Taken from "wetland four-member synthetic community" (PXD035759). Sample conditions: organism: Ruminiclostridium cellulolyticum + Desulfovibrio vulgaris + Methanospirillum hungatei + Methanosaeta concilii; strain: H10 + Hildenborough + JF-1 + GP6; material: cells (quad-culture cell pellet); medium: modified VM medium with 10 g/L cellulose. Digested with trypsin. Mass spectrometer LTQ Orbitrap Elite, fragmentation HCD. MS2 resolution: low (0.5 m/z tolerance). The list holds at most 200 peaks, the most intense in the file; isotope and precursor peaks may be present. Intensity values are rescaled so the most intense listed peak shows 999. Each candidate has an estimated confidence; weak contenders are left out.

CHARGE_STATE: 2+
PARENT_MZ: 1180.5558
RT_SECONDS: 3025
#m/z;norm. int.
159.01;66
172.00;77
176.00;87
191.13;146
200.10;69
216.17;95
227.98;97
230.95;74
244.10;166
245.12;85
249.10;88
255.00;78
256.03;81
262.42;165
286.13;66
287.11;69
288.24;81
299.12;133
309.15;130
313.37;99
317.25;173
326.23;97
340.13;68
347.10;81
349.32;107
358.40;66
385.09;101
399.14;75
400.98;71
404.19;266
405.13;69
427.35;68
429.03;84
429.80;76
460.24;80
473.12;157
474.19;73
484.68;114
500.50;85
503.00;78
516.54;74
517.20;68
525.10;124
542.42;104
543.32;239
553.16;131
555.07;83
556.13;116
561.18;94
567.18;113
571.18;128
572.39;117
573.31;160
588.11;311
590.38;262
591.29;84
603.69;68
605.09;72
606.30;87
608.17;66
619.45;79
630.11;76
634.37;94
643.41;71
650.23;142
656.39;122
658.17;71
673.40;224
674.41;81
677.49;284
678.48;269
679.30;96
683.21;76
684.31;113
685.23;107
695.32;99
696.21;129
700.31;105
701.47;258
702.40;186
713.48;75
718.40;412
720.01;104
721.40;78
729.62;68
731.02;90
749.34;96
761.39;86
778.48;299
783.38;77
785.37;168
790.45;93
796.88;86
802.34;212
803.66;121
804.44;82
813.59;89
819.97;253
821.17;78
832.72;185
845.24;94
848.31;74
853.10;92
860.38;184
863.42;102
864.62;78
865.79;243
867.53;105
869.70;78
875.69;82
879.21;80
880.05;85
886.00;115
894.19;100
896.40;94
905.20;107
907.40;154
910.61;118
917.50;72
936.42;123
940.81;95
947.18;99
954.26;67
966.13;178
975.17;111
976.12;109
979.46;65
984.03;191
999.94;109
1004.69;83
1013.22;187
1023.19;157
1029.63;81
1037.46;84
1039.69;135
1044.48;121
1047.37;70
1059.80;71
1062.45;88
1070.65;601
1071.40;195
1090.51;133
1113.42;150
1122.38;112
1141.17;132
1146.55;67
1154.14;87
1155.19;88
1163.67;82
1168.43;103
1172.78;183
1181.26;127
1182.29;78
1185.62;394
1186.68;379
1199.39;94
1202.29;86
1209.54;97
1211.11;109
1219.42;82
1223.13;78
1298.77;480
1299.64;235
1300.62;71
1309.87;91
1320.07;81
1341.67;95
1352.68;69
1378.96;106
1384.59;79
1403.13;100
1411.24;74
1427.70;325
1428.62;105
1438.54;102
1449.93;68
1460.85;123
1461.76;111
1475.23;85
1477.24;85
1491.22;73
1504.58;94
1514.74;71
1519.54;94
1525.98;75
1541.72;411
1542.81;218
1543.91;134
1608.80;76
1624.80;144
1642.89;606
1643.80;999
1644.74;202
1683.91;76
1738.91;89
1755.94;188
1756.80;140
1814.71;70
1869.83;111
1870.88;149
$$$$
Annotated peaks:
159.01,imm. W
191.13,a2
317.25,y3
404.19,y4
405.13,y4+i
588.11,b6-NH3
590.38,y5
591.29,y5+i
677.49,y6
700.31,b7-H2O
701.47,b7-NH3
718.40,b7
778.48,y7
802.34,b8-NH3
907.40,y8
1044.48,b10-H2O
1062.45,b10
1070.65,y9
1185.62,y10
1298.77,y11
1299.64,y11+i
1427.70,y12
1428.62,y12+i
1541.72,y13
1542.81,y13+i
1642.89,y14
1683.91,b15
1755.94,y15
1756.80,y15+i
1869.83,y16
1870.88,y16+i
Putative peptide: AFNGTNITNELDYETSWSGIK
Reliability: very high, 99%
Mods: none; Elemental formula: C104H154N26O37; Theoretical neutral mass: 2359.0968 Da; Bond coverage: 14 of 20; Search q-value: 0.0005; Specificity: one end was not made by the enzyme; Residues whose order the peaks leave open: A1-T5, G19-K21